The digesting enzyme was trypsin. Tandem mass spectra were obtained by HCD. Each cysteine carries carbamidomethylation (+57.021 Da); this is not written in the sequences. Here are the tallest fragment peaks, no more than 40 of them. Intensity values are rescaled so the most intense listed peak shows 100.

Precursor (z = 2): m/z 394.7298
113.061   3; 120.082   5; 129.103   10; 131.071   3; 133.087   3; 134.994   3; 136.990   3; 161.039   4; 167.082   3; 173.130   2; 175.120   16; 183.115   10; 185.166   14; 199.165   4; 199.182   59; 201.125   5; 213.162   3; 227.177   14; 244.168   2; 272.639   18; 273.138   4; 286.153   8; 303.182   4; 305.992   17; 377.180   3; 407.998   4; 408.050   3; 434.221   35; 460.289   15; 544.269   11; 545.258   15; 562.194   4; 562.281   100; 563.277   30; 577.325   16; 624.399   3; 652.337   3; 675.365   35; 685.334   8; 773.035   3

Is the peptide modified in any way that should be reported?
None.

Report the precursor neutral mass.
787.445 Da, i.e. (m/z − 1.00728) × 2.

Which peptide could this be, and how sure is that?
  LLQMQR 98%

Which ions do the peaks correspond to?
  175.120 y1
  199.182 a2
  227.177 b2
  286.153 y2-NH3
  303.182 y2
  434.221 y3
  544.269 y4-H2O
  545.258 y4-NH3
  562.281 y4
  675.365 y5

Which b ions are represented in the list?
b2.